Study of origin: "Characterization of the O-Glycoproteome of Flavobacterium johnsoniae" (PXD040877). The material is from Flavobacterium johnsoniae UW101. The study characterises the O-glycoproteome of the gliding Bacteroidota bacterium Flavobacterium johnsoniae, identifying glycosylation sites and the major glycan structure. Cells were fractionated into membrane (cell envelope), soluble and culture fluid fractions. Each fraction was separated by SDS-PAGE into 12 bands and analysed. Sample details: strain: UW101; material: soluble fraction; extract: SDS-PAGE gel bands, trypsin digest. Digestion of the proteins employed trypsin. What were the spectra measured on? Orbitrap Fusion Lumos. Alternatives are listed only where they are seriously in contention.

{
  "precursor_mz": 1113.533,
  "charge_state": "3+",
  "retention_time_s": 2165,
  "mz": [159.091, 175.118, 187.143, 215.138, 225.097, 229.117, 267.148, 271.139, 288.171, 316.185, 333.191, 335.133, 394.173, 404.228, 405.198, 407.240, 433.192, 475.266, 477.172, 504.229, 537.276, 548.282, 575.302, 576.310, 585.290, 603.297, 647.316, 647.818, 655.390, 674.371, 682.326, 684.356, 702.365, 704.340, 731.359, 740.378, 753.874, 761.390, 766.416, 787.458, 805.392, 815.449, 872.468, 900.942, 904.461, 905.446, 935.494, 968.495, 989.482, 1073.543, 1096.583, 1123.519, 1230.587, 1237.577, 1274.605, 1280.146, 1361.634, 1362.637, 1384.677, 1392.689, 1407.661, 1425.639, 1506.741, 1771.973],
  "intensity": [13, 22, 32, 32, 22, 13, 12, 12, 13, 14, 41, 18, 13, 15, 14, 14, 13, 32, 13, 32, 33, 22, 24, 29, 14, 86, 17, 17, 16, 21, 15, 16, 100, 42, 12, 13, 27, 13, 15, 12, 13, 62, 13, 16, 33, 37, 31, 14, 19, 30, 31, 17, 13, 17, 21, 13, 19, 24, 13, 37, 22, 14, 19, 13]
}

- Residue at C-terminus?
  K, that is, lysine.

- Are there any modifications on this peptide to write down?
  The answer is yes: oxidation on M24.

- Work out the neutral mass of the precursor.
  First m/z − 1.00728, then × 3: 3337.577 Da.

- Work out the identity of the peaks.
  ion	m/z
y2 +WK	333.191
y3 +A	404.228
y4 +A	475.266
y5 +T	576.310
y7 +NA	761.390
y9 +GS	905.446
y11 +AM[+15.9949]	1123.519
y14 +STN	1425.639
b2 +HS	225.097
b4 +AH	433.192
b5 +A	504.229
b6 +V	603.297
b7 +V	702.365
b8 +I	815.449
b9 +G	872.468
b12 +SGG	1073.543
b12++	537.276
b14++ +YG	647.316
b15 +N	1407.661
b15++	704.340
b16 +V	1506.741
b16++	753.874
b18++ +FF	900.942
y13-CH4SO	1274.605
y14-CH4SO	1361.634
b6-H2O	585.290
b7-H2O	684.356
a4	405.198
a6	575.302
a7	674.371
a8	787.458
int. GNV	271.139
int. YGN	335.133
int. HAVV	407.240
imm W	159.091
b14++ isotope	647.818
y14-CH4SO isotope	1362.637

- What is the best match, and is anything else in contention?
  {"HSAHAVVIGSGGYGNVFFLSTNAM[+15.9949]GSNATAAWK": "99%"}

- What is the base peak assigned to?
  The signal at m/z 702.365 is annotated b7: the first 7 residues (HSAHAVV), charge 1+.

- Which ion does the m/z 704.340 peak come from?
  m/z 704.340, ion b15++, the first 15 residues (HSAHAVVIGSGGYGN), charge 2+.